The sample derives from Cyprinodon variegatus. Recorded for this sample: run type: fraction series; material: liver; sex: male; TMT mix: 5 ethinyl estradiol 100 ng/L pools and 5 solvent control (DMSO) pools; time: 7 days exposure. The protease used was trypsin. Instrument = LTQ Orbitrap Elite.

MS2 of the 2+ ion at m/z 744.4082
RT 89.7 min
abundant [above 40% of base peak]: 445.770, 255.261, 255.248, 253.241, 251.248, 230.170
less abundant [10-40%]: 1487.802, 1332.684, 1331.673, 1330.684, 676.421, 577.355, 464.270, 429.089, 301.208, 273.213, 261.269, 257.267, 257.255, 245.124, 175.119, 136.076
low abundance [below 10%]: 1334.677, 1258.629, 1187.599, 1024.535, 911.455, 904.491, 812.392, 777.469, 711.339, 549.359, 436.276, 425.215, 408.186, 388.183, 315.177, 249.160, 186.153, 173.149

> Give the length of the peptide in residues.
It has 11 residues.

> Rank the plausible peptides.
- [+229.1629]-AYLVTGQTYSR 99%

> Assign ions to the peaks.
136.076 imm Y, 175.119 y1, 230.170 intact tag, 245.124 y2-17, 273.213 a1, 301.208 b1, 388.183 int(TGQT), 408.186 y3-17, 425.215 y3, 436.276 a2, 464.270 b2, 549.359 a3, 577.355 b3, 676.421 b4, 711.339 y6, 777.469 b5, 812.392 y7, 911.455 y8, 1024.535 y9, 1187.599 y10, 1487.802 precursor